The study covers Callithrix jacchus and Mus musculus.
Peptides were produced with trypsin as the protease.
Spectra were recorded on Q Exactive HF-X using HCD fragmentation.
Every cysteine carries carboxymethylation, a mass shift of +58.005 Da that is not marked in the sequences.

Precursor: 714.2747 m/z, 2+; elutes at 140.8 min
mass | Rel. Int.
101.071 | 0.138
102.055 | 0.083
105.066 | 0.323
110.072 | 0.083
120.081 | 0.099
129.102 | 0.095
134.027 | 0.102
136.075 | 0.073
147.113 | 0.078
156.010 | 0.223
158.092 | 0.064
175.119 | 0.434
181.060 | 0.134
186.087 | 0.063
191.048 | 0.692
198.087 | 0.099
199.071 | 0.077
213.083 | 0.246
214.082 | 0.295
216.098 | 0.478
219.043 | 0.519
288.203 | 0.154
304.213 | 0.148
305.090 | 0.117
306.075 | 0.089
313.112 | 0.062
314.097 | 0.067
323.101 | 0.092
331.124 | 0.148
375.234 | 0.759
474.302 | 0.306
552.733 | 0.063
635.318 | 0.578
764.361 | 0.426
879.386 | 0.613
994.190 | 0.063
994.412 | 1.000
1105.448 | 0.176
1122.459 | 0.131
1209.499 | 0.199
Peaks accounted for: 175.119 [y1 +R], 288.203 [y2 +L], 375.234 [y3 +S], 474.302 [y4 +V], 635.318 [y5 +C], 764.361 [y6 +E], 879.386 [y7 +D], 994.412 [y8 +D], 1209.499 [y10 +SQ], 219.043 [b2 +GC], 306.075 [b3 +S], 158.092 [y1-NH3], 1105.448 [y9-NH3], 552.733 [y9-H2O++], 191.048 [a2], 198.087 [internal SQ-H2O], 216.098 [internal SQ], 313.112 [internal SQD-H2O], 331.124 [internal SQD], 101.071 [imm(Q)], 102.055 [imm(E)]
Best match: GCSQDDECVSLR (99%)
Calculated mass: 1426.5341 Da | Precursor mass error: +0.6 ppm | Backbone bonds with an ion: 10 of 11 | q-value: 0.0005 | Measured neutral mass: 1426.535 Da